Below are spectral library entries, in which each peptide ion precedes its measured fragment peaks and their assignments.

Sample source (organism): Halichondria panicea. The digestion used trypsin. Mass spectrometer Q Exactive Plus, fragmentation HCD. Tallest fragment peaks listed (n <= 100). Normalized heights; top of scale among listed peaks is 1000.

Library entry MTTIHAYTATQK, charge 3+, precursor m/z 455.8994
m/z: 101.071 Int.: 117 imm Q | m/z: 102.055 Int.: 37 | m/z: 104.053 Int.: 547 imm M | m/z: 110.071 Int.: 1000 imm H | m/z: 110.079 Int.: 35 |
m/z: 112.076 Int.: 83 | m/z: 112.087 Int.: 41 | m/z: 120.081 Int.: 143 | m/z: 127.087 Int.: 48 | m/z: 129.066 Int.: 38 |
m/z: 129.102 Int.: 793 y1-H2O | m/z: 130.086 Int.: 306 y1-NH3 | m/z: 131.081 Int.: 575 | m/z: 136.076 Int.: 382 imm Y | m/z: 147.113 Int.: 510 y1 |
m/z: 155.081 Int.: 49 | m/z: 157.134 Int.: 36 | m/z: 158.092 Int.: 58 | m/z: 159.077 Int.: 278 | m/z: 160.079 Int.: 279 |
m/z: 166.061 Int.: 35 | m/z: 169.097 Int.: 46 | m/z: 173.092 Int.: 37 | m/z: 173.128 Int.: 186 | m/z: 175.119 Int.: 165 |
m/z: 177.102 Int.: 79 | m/z: 181.109 Int.: 33 | m/z: 183.149 Int.: 44 | m/z: 185.092 Int.: 63 | m/z: 187.108 Int.: 47 |
m/z: 187.144 Int.: 173 | m/z: 195.088 Int.: 41 | m/z: 197.128 Int.: 42 | m/z: 200.141 Int.: 35 | m/z: 201.123 Int.: 58 |
m/z: 203.103 Int.: 41 | m/z: 205.099 Int.: 153 a2 | m/z: 209.104 Int.: 83 | m/z: 215.139 Int.: 65 | m/z: 218.150 Int.: 75 |
m/z: 219.116 Int.: 41 | m/z: 223.108 Int.: 108 | m/z: 233.094 Int.: 48 b2 | m/z: 239.114 Int.: 161 | m/z: 240.135 Int.: 39 |
m/z: 244.165 Int.: 104 | m/z: 245.077 Int.: 47 | m/z: 249.159 Int.: 49 | m/z: 251.102 Int.: 36 | m/z: 251.150 Int.: 67 |
m/z: 257.160 Int.: 42 y2-H2O | m/z: 258.145 Int.: 84 y2-NH3 | m/z: 260.197 Int.: 138 | m/z: 275.171 Int.: 41 y2 | m/z: 297.192 Int.: 37 |
m/z: 315.202 Int.: 370 | m/z: 318.153 Int.: 72 | m/z: 352.198 Int.: 77 internal-TIH | m/z: 354.157 Int.: 34 | m/z: 376.218 Int.: 40 y3 |
m/z: 378.924 Int.: 37 | m/z: 416.298 Int.: 55 | m/z: 428.286 Int.: 59 | m/z: 445.763 Int.: 78 | m/z: 447.258 Int.: 38 y4 |
m/z: 453.244 Int.: 34 internal-TTIH | m/z: 460.235 Int.: 135 y8^2 | m/z: 463.229 Int.: 54 | m/z: 470.261 Int.: 43 | m/z: 481.241 Int.: 90 |
m/z: 495.172 Int.: 81 | m/z: 504.264 Int.: 105 | m/z: 524.278 Int.: 33 | m/z: 548.308 Int.: 89 y5 | m/z: 557.285 Int.: 41 |
m/z: 576.317 Int.: 109 | m/z: 577.309 Int.: 40 | m/z: 594.323 Int.: 162 | m/z: 617.823 Int.: 39 y11^2 | m/z: 626.310 Int.: 36 |
m/z: 631.289 Int.: 43 | m/z: 667.326 Int.: 86 | m/z: 670.410 Int.: 58 | m/z: 687.344 Int.: 33 | m/z: 694.359 Int.: 59 |
m/z: 695.371 Int.: 61 | m/z: 703.327 Int.: 45 | m/z: 704.329 Int.: 81 | m/z: 711.372 Int.: 121 y6 | m/z: 744.402 Int.: 37 |
m/z: 745.401 Int.: 46 | m/z: 754.361 Int.: 401 | m/z: 771.472 Int.: 84 | m/z: 782.400 Int.: 232 y7 | m/z: 795.407 Int.: 70 |
m/z: 796.392 Int.: 36 | m/z: 901.452 Int.: 34 y8-H2O | m/z: 903.429 Int.: 41 | m/z: 919.457 Int.: 111 y8 | m/z: 942.456 Int.: 33
Match confidence: 0.99